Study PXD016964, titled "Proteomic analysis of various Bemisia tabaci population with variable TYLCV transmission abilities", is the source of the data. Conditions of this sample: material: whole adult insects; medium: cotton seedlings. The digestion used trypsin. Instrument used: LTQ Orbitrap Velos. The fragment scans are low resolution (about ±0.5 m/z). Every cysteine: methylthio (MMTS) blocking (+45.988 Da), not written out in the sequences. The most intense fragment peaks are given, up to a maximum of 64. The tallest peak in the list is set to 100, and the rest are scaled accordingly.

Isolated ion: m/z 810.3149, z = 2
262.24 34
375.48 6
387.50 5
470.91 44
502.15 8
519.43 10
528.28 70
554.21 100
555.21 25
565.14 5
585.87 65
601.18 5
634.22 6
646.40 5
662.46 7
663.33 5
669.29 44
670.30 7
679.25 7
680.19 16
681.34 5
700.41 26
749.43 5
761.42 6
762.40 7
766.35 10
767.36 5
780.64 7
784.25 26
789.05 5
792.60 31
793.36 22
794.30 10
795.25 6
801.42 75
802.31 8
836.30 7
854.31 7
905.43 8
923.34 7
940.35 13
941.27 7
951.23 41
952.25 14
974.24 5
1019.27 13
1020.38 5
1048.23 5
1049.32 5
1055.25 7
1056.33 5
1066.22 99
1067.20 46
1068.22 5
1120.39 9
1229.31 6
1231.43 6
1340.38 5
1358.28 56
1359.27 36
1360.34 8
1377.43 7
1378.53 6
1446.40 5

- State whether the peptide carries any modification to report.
  No modification to report.

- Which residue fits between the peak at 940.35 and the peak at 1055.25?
  The difference is 114.90, which corresponds to aspartate (D), residue mass 115.03.

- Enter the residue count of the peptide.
  A total of 14 residues.

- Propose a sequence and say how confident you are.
  YGGGDDDRDDYESR - 0.99

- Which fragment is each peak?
  262.24 -> y2; 554.21 -> y4; 669.29 -> y5; 784.25 -> y6; 940.35 -> y7; 470.91 -> y7(2+); 1055.25 -> y8; 528.28 -> y8(2+); 585.87 -> y9(2+); 700.41 -> y12(2+); 565.14 -> b6; 680.19 -> b7; 836.30 -> b8; 951.23 -> b9; 1066.22 -> b10; 1229.31 -> b11; 1358.28 -> b12; 766.35 -> y6-H2O; 519.43 -> y8-H2O(2+); 1048.23 -> b10-H2O; 1340.38 -> b12-H2O; 801.42 -> prec-H2O(2+); 555.21 -> y4 M+1; 670.30 -> y5 M+1; 681.34 -> b7 M+1; 941.27 -> y7 M+1; 952.25 -> b9 M+1; 1056.33 -> y8 M+1; 1067.20 -> b10 M+1; 1359.27 -> b12 M+1

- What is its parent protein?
  RRM domain-containing protein (BEMITA_LOCUS11340, A0A9P0F8W3), residues 4 to 17.